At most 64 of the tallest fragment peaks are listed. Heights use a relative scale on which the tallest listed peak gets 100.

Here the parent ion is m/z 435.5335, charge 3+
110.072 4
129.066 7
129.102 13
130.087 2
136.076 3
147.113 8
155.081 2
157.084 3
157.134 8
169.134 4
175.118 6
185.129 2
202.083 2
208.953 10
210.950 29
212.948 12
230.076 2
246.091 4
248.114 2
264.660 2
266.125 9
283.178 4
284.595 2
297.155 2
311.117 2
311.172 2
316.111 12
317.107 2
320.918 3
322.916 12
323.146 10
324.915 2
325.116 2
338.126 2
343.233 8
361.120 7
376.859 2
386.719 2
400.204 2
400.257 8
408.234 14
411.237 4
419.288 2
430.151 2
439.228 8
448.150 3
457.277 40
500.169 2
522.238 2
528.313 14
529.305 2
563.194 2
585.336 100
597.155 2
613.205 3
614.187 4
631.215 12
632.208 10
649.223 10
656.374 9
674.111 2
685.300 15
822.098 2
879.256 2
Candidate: MNDSNSAGAGGPVK
Probability correct: 0.99
Modified residues: none
Calculated mass: 1303.5827 Da
Error: -3.1 ppm
Cleavages seen: 10 of 13
Species: Homo sapiens
Observed mass: 1303.579 Da
Fragment ions:
y1 147.113
y3 343.233
y4 400.257
y5 457.277
y6 528.313
y6++ 264.660
y7 585.336
y8 656.374
b2 246.091
b3 361.120
b4 448.150
b6 649.223
y1-H2O 129.102
y1-NH3 130.087
b6-H2O 631.215
AG internal 129.066
GP internal 155.081
SN internal 202.083
ND internal 230.076
GGPV internal 311.172
NDS internal 317.107

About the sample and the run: Sample from Homo sapiens. Enzyme: trypsin. Fragmentation technique: HCD.